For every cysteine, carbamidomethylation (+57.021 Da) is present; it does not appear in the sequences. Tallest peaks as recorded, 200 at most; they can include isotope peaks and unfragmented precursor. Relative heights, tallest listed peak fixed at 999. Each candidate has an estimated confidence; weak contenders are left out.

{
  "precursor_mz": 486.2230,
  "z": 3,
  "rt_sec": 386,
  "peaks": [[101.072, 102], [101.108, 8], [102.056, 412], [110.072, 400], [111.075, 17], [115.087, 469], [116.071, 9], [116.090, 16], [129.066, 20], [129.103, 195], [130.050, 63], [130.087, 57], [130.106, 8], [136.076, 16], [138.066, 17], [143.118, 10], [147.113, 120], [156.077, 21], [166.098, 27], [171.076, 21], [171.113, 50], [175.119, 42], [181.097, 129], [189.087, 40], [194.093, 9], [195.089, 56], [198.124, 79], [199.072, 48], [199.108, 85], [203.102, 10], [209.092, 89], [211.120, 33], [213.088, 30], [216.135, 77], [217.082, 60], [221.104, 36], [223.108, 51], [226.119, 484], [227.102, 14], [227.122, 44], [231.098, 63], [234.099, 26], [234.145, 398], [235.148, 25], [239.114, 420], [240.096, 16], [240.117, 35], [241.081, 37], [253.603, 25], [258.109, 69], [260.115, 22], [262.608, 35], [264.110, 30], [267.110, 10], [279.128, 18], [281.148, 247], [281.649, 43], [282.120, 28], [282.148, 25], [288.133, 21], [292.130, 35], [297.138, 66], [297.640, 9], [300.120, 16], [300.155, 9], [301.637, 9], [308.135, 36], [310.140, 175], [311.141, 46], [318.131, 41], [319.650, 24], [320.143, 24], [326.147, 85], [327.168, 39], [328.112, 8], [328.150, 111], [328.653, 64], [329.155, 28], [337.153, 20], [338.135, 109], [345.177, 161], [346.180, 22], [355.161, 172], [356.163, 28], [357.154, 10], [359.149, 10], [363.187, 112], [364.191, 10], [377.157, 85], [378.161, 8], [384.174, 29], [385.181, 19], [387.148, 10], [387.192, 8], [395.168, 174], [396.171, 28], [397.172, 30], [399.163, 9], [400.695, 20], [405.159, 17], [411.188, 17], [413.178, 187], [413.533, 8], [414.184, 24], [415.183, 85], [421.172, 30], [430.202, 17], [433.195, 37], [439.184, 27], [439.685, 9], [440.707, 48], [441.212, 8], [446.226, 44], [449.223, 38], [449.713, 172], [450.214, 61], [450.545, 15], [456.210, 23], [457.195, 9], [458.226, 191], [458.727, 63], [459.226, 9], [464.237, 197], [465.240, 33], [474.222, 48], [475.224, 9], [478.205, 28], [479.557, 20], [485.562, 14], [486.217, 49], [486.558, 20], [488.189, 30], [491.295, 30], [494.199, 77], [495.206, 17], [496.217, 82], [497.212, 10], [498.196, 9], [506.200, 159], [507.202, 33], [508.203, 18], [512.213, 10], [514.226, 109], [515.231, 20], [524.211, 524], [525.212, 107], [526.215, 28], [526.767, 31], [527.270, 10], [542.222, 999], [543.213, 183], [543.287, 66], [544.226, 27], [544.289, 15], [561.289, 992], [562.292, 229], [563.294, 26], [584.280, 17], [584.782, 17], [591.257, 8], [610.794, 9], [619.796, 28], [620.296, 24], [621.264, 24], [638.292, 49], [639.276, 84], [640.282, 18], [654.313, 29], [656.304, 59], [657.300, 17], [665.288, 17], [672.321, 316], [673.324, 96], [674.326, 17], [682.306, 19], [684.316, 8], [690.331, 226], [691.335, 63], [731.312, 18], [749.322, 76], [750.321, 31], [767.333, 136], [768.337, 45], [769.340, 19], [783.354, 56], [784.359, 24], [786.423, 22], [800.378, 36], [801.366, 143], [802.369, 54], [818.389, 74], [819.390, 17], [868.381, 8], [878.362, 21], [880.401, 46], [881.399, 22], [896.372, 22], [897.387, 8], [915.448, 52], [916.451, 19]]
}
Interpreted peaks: 101.072 is imm Q, 101.108 is imm K, 102.056 is imm E, 110.072 is imm H, 111.075 is imm H 13C, 129.103 is y1-H2O, 130.087 is y1-NH3, 130.106 is y1-H2O 13C, 147.113 is y1, 171.076 is int TS-H2O, 171.113 is int PT-CO, 181.097 is int PT-H2O, 189.087 is int TS, 198.124 is int PQ-CO, 199.072 is int SE-H2O, 199.108 is int PT, 203.102 is int TE-CO, 209.092 is int EP-H2O, 211.120 is a2, 213.088 is int TE-H2O, 216.135 is y2-H2O, 217.082 is int SE, 221.104 is b2-H2O, 226.119 is int PQ, 227.102 is int EP, 227.122 is int PQ 13C, 231.098 is int TE, 234.145 is y2, 235.148 is y2 13C, 239.114 is b2, 240.096 is int QE-H2O, 240.117 is b2 13C, 258.109 is int QE, 262.608 is b5-H2O 2+, 281.148 is y5 2+, 281.649 is y5 2+ 13C, 300.120 is int TES-H2O, 308.135 is b3-H2O, 310.140 is int EPT-H2O, 311.141 is int EPT-H2O 13C, 318.131 is int TES, 320.143 is b6 2+, 326.147 is b3, 328.150 is int EPT, 329.155 is int EPT 13C, 337.153 is y6-NH3 2+, 345.177 is y3-H2O, 346.180 is y3-H2O 13C, 355.161 is int EPQ, 356.163 is int EPQ 13C, 363.187 is y3, 364.191 is y3 13C, 384.174 is b7 2+, 385.181 is a4, 395.168 is b4-H2O, 396.171 is b4-H2O 13C, 400.695 is y7-H2O 2+, 413.178 is b4, 414.184 is b4 13C, 415.183 is int PTES, 446.226 is y4-H2O, 449.223 is y8-H2O 2+, 449.713 is y8-NH3 2+, 450.214 is y8-NH3 2+ 13C, 456.210 is int QEPT, 457.195 is int EPTE, 458.226 is y8 2+, 458.727 is y8 2+ 13C, 459.226 is y8 2+ 13C2, 464.237 is y4, 465.240 is y4 13C, 514.226 is a5, 515.231 is a5 13C, 524.211 is b5-H2O, 525.212 is b5-H2O 13C, 526.215 is b5-H2O 13C2, 542.222 is b5, 561.289 is y5, 562.292 is y5 13C, 563.294 is y5 13C2, 621.264 is b6-H2O, 639.276 is b6, 640.282 is b6 13C, 672.321 is y6-H2O, 673.324 is y6-H2O 13C, 674.326 is y6-H2O 13C2, 682.306 is int PQEPTE, 690.331 is y6, 691.335 is y6 13C, 749.322 is b7-H2O, 750.321 is b7-H2O 13C, 767.333 is b7, 768.337 is b7 13C, 769.340 is b7 13C2, 800.378 is y7-H2O, 801.366 is y7-NH3, 802.369 is y7-NH3 13C, 818.389 is y7, 819.390 is y7 13C, 868.381 is a8, 878.362 is b8-H2O, 896.372 is b8, 915.448 is y8, 916.451 is y8 13C
Suggested sequence: HTSSEPQEPTESK (0.99)
Modifications: none
Molecular formula: C59H93N17O26
Intensity explained: 77%
Bond coverage: 11 of 12
Protein's organism: Homo sapiens
Order not fixed by the main ion series: H1-T2

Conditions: Sampled organism(s): Homo sapiens. Sample details: material: ejaculated spermatozoa. The proteins had been digested by trypsin. The fragmentation method was HCD.